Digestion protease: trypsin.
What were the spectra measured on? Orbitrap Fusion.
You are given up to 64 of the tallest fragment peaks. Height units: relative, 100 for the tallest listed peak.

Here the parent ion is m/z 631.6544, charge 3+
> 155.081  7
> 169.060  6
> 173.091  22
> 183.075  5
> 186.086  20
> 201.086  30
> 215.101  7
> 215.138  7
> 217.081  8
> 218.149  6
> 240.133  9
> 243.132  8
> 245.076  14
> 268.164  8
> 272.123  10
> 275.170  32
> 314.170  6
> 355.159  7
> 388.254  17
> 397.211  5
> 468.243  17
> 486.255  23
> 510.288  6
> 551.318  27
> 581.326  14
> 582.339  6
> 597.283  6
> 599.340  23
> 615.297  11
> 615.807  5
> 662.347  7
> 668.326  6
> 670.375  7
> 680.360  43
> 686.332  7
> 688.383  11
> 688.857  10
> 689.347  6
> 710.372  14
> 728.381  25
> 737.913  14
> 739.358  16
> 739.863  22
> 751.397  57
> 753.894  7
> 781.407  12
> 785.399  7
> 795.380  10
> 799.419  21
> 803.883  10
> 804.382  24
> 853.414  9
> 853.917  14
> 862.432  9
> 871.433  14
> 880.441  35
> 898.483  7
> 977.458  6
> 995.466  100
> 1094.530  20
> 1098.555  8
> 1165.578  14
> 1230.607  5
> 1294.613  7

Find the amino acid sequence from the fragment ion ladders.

For the precursor at m/z 631.6544 in charge state 3+, the neutral mass is 1891.941 Da.

y series, C-terminal end first, starting from the mass of water plus a proton (19.018):
y2 218.149: +199.131 = tentatively A + K, order unknown
y3 275.170: +57.021 = G
y4 388.254: +113.084 = L/I
y5 551.318: +163.064 = Y
y6 680.360: +129.042 = E
y7 751.397: +71.037 = A
y8 880.441: +129.044 = E
y9 995.466: +115.025 = D
y10 1094.530: +99.064 = V
y11 1165.578: +71.048 = A
y12 1294.613: +129.035 = E
How far from the last y ion to MH+? 598.34 = a stretch that the mass alone does not identify

Take a proton (1.007) as the start and read the b series from the N-terminus:
b2 201.086: +200.079 = tentatively A + E, or C + P, order unknown
b3 272.123: +71.037 = A
b5 486.255: +214.132 = tentatively L/I + T, order unknown
b6 599.340: +113.085 = L/I
b7 728.381: +129.041 = E
b8 799.419: +71.038 = A
b9 898.483: +99.064 = V

Combined: <200.079>A<214.132>LEAVDEAEYLG<199.131>. These steps give only the mass of each gap. L stands for leucine or isoleucine, which have the same mass.

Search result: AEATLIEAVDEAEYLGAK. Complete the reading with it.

200.079: AE, 200.080 by calculation
214.132: TL, 214.132 by calculation
199.131: AK, 199.132 by calculation
Total: 1891.941 Da calculated, 1891.941 Da from the precursor.

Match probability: 99%
Fragment ions:
218.149: y(2)
275.170: y(3)
388.254: y(4)
551.318: y(5)
680.360: y(6)
751.397: y(7)
880.441: y(8)
995.466: y(9)
1094.530: y(10)
1165.578: y(11)
1294.613: y(12)
201.086: b(2)
272.123: b(3)
486.255: b(5)
599.340: b(6)
728.381: b(7)
799.419: b(8)
898.483: b(9)
662.347: y(6)-H2O
862.432: y(8)-H2O
977.458: y(9)-H2O
183.075: b(2)-H2O
355.159: b(4)-H2O
468.243: b(5)-H2O
581.326: b(6)-H2O
710.372: b(7)-H2O
781.407: b(8)-H2O
173.091: a(2)
215.101: int. VD
215.138: int. TL
217.081: int. DE-CO
243.132: int. IE
245.076: int. DE
314.170: int. IEA